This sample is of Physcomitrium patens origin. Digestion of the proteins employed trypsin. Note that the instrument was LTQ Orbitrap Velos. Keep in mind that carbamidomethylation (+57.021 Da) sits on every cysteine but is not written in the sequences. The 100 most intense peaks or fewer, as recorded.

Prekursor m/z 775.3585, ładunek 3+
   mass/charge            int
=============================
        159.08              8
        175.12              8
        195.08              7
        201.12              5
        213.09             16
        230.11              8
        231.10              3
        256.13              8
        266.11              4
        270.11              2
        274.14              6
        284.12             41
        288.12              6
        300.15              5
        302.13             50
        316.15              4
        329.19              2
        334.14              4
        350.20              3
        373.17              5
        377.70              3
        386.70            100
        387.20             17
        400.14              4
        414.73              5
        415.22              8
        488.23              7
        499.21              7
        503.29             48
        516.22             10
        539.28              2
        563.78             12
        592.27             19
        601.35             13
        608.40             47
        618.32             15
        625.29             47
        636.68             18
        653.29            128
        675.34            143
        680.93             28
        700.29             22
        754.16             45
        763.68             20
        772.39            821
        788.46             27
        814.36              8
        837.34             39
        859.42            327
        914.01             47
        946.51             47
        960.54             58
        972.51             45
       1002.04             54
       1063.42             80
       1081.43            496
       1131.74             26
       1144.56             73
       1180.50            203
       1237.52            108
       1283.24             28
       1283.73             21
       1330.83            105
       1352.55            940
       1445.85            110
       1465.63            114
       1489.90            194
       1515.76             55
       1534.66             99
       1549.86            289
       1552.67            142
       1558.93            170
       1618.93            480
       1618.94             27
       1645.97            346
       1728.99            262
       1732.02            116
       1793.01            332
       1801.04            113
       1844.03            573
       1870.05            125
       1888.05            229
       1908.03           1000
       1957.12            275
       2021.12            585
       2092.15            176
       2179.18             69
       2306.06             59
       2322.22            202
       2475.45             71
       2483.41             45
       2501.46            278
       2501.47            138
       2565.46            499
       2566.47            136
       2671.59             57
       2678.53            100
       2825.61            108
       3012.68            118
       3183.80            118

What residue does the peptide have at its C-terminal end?
Arginine, R.

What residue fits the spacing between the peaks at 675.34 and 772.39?
For a gap of 97.05, the match is proline (P), with residue mass 97.05.

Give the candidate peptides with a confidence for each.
{"[Gln->pyro-Glu]-QAFWHPDSEVGDLSPGDTQVR": "99%"}

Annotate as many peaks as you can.
  1352.55 b12+
  772.39 y7+
  1081.43 b9+
  859.42 y8+
  1180.50 b10+
  675.34 y6+
  1552.67 b14+
  1465.63 b13+
  1237.52 b11+
  386.70 y7++
  1534.66 b14-H2O+
  1063.42 b9-H2O+
  1144.56 y11+
  503.29 y4+
  972.51 y9+
  387.20 y7++ iso1
  618.32 y5+
  563.78 y11-H2O++
  516.22 b4+
  175.12 y1+
  499.21 internal PGDTQ
  373.17 internal SEVG
  316.15 internal SEV
  377.70 y7-H2O++
  270.11 internal PGD

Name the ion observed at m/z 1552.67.
The signal at m/z 1552.67 is annotated b14+: the first 14 residues (QAFWHPDSEVGDLS), charge 1+.

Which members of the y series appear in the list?
y1, y4, y5, y6, y7, y8, y9 and y11.

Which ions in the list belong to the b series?
b4, b9, b10, b11, b12, b13 and b14.